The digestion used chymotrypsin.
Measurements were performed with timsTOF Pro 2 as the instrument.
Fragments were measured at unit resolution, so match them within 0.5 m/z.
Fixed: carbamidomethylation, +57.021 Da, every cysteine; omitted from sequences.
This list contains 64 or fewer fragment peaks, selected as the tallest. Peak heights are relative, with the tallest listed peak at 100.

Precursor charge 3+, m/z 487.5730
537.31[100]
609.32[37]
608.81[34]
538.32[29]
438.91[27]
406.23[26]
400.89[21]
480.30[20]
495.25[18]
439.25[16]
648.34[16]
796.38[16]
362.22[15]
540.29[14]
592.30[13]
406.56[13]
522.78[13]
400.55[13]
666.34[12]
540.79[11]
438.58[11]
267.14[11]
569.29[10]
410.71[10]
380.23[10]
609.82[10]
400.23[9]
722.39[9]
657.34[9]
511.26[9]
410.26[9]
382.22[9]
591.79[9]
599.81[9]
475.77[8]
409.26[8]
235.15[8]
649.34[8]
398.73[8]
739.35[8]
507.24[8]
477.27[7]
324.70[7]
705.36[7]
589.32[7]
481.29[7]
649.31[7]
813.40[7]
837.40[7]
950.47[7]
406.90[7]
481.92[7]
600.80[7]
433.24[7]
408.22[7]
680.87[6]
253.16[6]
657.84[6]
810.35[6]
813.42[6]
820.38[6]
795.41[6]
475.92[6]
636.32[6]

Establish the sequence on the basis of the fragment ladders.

In neutral form, the 3+ precursor at m/z 487.5730 has a mass of 1459.697 Da.

y ions: C-terminus first, starting mass water plus a proton (19.018):
y2 253.16: +234.14 = a gap consistent with A + Y, or F + S, or H + P, or M(+15.99) + S
y3 409.26: +156.10 = R
y4 480.30: +71.04 = A
y5 537.31: +57.01 = G
y7 722.39: +185.08 = a gap consistent with A + N, or G + K/Q
y8 837.40: +115.01 = D
y9 950.47: +113.07 = L/I
From the final y ion to the whole peptide (MH+): 510.23 = a gap, left open

b series from the N-terminal end, starting value H+ (1.007):
b(n) 382.22: +381.21 = a gap, left open
b(n) 511.26: +129.04 = E
b(n) 739.35: +228.09 = a gap consistent with D + L/I, or E + V, or M + P, or N + N
b(n) 796.38: +57.03 = G

Joining the ladders at b 796.38 and y 537.31: 128.02 = K/Q

That gives [381.21 Da]ELDG(K/Q)GAR[234.14 Da]; these steps do not settle the rest. I and L are not distinguished.

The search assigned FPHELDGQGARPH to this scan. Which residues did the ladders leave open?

FPH weighs 381.180, for the gap of 381.21.
PH weighs 234.112, for the gap of 234.14.
Its calculated mass is 1459.696 Da, and the precursor gives 1459.697.

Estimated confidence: 99%
Identified fragments: 253.16: y2; 409.26: y3; 480.30: y4; 537.31: y5; 722.39: y7; 837.40: y8; 950.47: y9; 475.77: y9(2+); 540.29: y10(2+); 608.81: y11(2+); 406.56: y11(3+); 657.34: y12(2+); 438.91: y12(3+); 382.22: b3; 511.26: b4; 739.35: b6; 796.38: b7; 398.73: b7(2+); 235.15: y2-H2O; 648.34: y12-H2O(2+) or y6-NH3; 481.29: y4 isotope; 538.32: y5 isotope